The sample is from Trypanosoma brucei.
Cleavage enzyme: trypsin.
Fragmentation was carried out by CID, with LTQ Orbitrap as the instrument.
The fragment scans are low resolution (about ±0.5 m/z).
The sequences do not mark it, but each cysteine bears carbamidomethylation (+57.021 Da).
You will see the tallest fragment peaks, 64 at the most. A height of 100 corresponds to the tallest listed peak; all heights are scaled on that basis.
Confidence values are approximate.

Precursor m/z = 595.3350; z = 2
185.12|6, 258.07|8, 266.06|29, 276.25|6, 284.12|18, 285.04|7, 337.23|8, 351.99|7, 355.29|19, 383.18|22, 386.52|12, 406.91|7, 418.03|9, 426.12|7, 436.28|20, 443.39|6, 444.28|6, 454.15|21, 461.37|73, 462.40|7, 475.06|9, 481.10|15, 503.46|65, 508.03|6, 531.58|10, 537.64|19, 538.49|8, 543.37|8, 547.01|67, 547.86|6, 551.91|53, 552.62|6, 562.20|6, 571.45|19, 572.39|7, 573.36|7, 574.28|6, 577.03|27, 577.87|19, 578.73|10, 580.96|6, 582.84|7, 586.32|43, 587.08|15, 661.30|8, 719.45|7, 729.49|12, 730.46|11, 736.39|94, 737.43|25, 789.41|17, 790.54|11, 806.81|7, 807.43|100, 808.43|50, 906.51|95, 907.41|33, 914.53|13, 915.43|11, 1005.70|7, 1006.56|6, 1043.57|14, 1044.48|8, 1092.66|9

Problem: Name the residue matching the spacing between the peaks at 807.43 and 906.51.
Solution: The distance between the peaks is 99.08, which fits the residue mass of valine (V), 99.07.

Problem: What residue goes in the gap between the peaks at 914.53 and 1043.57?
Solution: The interval measures 129.04 and matches glutamate (E), residue mass 129.04.

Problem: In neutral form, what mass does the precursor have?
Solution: The calculation (m/z − 1.00728) × 2 returns 1188.655 Da.

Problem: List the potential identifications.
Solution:
* PSVVAFKGQEK: 99%

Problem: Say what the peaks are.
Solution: 185.12 is b2, 258.07 is y2-H2O, 266.06 is b3-H2O, 276.25 is y2, 284.12 is b3, 355.29 is a4, 383.18 is b4, 436.28 is b5-H2O, 444.28 is y4-NH3, 454.15 is b5 or y8(2+), 461.37 is y4, 462.40 is y4 isotope, 503.46 is y9(2+), 547.01 is y10(2+), 586.32 is parent-H2O(2+), 719.45 is y6-NH3, 729.49 is b7, 736.39 is y6, 737.43 is y6 isotope, 789.41 is y7-H2O, 790.54 is y7-H2O isotope, 807.43 is y7, 808.43 is y7 isotope, 906.51 is y8, 907.41 is y8 isotope, 914.53 is b9, 1005.70 is y9, 1043.57 is b10, 1044.48 is b10 isotope, 1092.66 is y10

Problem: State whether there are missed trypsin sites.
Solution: Uncut after K7; total 1.

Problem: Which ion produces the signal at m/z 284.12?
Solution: Identity of m/z 284.12: b3 - the first 3 residues (PSV), charge 1+.